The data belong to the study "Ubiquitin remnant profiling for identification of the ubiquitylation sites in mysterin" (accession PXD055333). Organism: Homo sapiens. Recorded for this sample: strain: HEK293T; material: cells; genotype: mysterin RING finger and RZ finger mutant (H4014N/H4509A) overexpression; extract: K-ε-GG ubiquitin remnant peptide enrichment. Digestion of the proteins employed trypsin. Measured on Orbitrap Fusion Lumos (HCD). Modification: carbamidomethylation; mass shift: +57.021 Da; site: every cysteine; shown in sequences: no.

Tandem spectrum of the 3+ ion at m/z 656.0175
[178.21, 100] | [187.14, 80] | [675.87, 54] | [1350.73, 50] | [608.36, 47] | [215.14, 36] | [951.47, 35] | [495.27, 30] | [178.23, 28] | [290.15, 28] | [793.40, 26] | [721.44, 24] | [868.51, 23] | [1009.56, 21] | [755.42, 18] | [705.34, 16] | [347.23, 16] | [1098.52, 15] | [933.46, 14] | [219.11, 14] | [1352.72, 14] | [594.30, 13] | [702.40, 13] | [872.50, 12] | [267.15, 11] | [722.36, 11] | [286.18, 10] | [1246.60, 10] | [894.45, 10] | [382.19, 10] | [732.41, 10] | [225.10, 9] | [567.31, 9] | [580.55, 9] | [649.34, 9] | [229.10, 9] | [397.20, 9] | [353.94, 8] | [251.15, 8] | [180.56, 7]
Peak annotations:
ion	m/z
y4	594.30
y5	722.36
y6	793.40
y6(2+)	397.20
y7	894.45
y8	951.47
b4	495.27
b5	608.36
b6	721.44
b7	868.51
y5-NH3	705.34
y8-H2O	933.46
internal-PFH	382.19
Assignment: LPFHLIFFGTAQNFWK - almost certain
Chemical formula: C100H136N22O20; Monoisotopic mass: 1965.0301 Da; Precursor error: +0.3 ppm; Share of listed intensity explained: 30%; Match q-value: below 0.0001; Protein: Kinetochore-associated protein 1 (KNTC1, P50748); Observed mass: 1965.031 Da; Order not fixed by the main ion series: L1-H4, N13-K16